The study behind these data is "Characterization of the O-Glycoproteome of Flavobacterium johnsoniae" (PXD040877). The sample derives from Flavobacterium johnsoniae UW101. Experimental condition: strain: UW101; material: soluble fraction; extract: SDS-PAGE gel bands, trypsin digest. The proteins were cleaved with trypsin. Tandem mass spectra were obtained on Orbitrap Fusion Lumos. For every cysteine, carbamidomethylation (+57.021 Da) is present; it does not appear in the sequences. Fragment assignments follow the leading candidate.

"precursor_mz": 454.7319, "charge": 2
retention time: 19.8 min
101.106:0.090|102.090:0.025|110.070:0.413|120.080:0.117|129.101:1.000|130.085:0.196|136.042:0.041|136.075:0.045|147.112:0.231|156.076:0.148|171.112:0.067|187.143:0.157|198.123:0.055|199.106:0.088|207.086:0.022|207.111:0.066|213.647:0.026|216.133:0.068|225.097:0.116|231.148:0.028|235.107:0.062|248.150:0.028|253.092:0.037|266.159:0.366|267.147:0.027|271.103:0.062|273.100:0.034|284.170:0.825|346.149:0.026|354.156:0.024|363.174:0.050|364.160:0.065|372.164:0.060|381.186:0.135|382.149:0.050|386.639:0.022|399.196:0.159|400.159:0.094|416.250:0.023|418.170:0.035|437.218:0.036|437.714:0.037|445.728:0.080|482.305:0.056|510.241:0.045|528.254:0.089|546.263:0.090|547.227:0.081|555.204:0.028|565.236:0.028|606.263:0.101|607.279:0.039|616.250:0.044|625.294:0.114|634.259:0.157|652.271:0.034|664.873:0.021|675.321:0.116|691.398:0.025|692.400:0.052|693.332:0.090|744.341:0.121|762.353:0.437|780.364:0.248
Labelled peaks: [(147.112, "y1"), (284.170, "y2"), (399.196, "y3"), (546.263, "y4"), (693.332, "y5"), (780.364, "y6"), (216.133, "b2"), (625.294, "b5"), (762.353, "b6"), (129.101, "y1-18"), (130.085, "y1-17"), (266.159, "y2-18"), (381.186, "y3-18"), (528.254, "y4-18"), (198.123, "b2-18"), (199.106, "b2-17"), (607.279, "b5-18"), (744.341, "b6-18"), (101.106, "a1"), (445.728, "parent-18^2"), (207.111, "internal-SF-28"), (225.097, "internal-N(+0.98)H-28"), (235.107, "internal-SF"), (253.092, "internal-N(+0.98)H"), (400.159, "internal-FN(+0.98)H"), (547.227, "internal-FFN(+0.98)H"), (110.070, "imm H"), (120.080, "imm F")]
Assignment: KSFFN(+0.98)HK (99%)
Modifications: deamidation on N5; Chemical formula: C43H61N11O11; Error: -6.5 ppm; Explained intensity: 75%; Bonds covered: 6 of 6; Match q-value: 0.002; From protein: Glyoxylate/hydroxypyruvate reductase B (Fjoh_1909, A5FIN4); Neutral mass: 907.449 Da; Residues whose order the peaks leave open: none